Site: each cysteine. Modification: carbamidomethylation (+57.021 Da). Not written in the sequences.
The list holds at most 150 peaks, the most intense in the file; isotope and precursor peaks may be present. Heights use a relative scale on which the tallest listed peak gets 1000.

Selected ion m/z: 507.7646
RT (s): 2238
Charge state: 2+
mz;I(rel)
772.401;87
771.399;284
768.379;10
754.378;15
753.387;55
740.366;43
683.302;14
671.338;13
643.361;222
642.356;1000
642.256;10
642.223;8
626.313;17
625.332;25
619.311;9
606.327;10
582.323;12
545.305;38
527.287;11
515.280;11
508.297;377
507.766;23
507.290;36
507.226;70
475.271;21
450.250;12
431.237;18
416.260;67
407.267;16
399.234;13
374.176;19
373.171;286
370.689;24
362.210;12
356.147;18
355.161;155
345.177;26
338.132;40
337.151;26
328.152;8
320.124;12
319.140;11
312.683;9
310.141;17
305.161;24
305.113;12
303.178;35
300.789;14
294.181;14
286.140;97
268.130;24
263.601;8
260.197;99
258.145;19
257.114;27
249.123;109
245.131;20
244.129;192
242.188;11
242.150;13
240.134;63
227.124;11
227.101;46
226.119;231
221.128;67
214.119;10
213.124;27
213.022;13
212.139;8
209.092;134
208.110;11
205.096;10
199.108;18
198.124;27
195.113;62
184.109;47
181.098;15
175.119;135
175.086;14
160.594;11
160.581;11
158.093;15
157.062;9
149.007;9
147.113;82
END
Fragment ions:
m/z 158.093: y1-NH3
m/z 175.119: y1
m/z 226.119: b2-H2O
m/z 227.101: b2-NH3
m/z 227.124: b2-H2O iso1
m/z 240.134: int(KE-H2O)
m/z 242.150: int(LQ)
m/z 244.129: b2
m/z 245.131: b2 iso1
m/z 258.145: int(KE)
m/z 345.177: a3
m/z 355.161: b3-H2O
m/z 356.147: b3-NH3
m/z 373.171: b3
m/z 374.176: b3 iso1
m/z 450.250: y7^2
m/z 507.766: precursor^2
m/z 527.287: y4-H2O
m/z 545.305: y4
m/z 625.332: y5-NH3
m/z 642.356: y5
m/z 643.361: y5 iso1
m/z 753.387: y6-H2O
m/z 754.378: y6-NH3
m/z 771.399: y6
m/z 772.401: y6 iso1
Leading candidate: DKEPLQER
Estimated confidence: 98%
PTMs: none | Chemical formula: C42H71N13O16 | Calculated monoisotopic mass: 1013.5142 Da | Precursor mass error: +0.5 ppm | Species: Rattus norvegicus | Precursor neutral mass: 1013.515 Da

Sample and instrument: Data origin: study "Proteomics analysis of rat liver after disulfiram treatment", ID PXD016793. Derived from Rattus norvegicus. Conditions of this sample: strain: Sprague-Dawley; material: liver; treatment: disulfiram; dose: 100 mg/kg body weight; medium: standard diet; time: 12 weeks. The digestion used trypsin. Instrument: Q Exactive (fragmentation by HCD).